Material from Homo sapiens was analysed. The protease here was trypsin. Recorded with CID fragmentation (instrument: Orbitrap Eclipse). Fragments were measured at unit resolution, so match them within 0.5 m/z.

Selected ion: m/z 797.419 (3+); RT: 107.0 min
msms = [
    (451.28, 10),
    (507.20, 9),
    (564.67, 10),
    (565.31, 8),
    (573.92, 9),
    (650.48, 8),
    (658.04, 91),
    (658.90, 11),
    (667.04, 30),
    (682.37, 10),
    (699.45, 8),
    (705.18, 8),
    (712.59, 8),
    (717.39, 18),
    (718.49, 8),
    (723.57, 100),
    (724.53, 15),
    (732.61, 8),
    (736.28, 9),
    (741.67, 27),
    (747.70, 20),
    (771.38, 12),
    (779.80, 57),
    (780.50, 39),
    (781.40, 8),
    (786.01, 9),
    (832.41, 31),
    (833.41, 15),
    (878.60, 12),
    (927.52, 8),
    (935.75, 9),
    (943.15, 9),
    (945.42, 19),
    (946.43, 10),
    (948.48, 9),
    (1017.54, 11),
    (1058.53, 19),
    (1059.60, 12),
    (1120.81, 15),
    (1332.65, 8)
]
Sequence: [TMTpro]-SILTDNPTWIIDPIDGTTN
Certainty: 0.90
Not ruled out: none in contention
Modifications: a TMTpro tag on the N-terminus | Formula: C100[13C]7H169N23[15N]2O36 | Monoisotopic mass: 2389.2338 Da | Matched intensity: 64% | Observed mass: 2389.235 Da | Specificity: one end was not made by the enzyme
Ions assigned:
507.20: y_5
717.39: y_7
832.41: y_8
945.42: y_9
1058.53: y_10
948.48: b_6
1332.65: b_9
667.04: b_9²⁺
723.57: b_10²⁺
779.80: b_11²⁺
699.45: y_7-H2O
658.04: b_9-H2O²⁺
1120.81: b_18-H2O²⁺
1017.54: a_7
718.49: y_7+i
833.41: y_8+i
946.43: y_9+i
1059.60: y_10+i